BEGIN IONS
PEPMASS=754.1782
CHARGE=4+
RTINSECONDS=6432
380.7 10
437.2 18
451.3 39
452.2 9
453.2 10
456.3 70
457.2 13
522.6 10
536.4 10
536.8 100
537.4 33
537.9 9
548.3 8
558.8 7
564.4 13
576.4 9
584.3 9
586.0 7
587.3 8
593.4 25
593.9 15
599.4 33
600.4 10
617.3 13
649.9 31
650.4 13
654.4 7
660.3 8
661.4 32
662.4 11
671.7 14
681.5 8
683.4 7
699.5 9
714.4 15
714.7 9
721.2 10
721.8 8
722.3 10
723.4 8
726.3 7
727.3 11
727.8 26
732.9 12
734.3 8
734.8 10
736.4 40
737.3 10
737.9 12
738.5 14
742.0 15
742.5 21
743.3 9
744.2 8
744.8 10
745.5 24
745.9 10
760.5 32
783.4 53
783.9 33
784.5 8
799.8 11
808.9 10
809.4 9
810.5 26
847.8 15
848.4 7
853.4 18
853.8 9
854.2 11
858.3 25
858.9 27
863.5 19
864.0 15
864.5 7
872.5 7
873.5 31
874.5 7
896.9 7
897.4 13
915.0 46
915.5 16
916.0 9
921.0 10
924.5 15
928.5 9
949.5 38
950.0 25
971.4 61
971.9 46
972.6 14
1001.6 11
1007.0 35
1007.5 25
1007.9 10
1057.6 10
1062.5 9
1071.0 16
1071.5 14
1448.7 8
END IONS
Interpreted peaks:
  456.3 y4
  536.8 y7++ +PSK[TMTpro]
  649.9 y9++ +LI
  783.4 y12++ +PAV
  863.5 y13++ +C[Carbamidomethyl]
  921.0 y14++ +D
  949.5 y15++ +G
  1007.0 y16++ +D
  1071.0 y17++ +Q
  661.4 b4
  760.5 b5 +V
  873.5 b6 +L
  1001.6 b7 +Q
  558.8 b8++ +D
  1448.7 b11 +GDC[Carbamidomethyl]
  808.9 b13++ +PA
  858.3 b14++ +V
  915.0 b15++ +L
  971.4 b16++ +I
  742.5 b5-H2O
  457.2 y4 isotope
  662.4 b4 isotope
  874.5 b6 isotope
Candidates: {"[TMTpro]-GVAEVLQDGDC[Carbamidomethyl]PAVLIPSK[TMTpro]PLAR": "99%"}
Explained intensity: 39%
From protein: Choline transporter-like protein 2 (SLC44A2, Q8IWA5)
Organism: Homo sapiens
Measured neutral mass: 3012.684 Da
Stretches of unproven order: G1-E4, P12-A13, P17-K19, P20-R23

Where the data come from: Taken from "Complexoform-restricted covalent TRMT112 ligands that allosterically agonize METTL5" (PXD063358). The analysed material came from Homo sapiens. Sample details: strain: Ramos; material: cells; extract: streptavidin enrichment of probe-labelled proteins (protein-directed ABPP); method: TMT multiplex, MS3, Orbitrap; multiplexed conditions: DMSO or competitors FWG-1A, FWG-1B, FWG-2A, FWG-2B (50 µM, 3 h) followed by alkyne probes FWG-3A, FWG-3B, FWG-4A, FWG-4B (10 µM, 1 h); fraction: 08. enzyme=trypsin. Fragmentation technique: CID. Fragment m/z values are accurate only to about 0.5.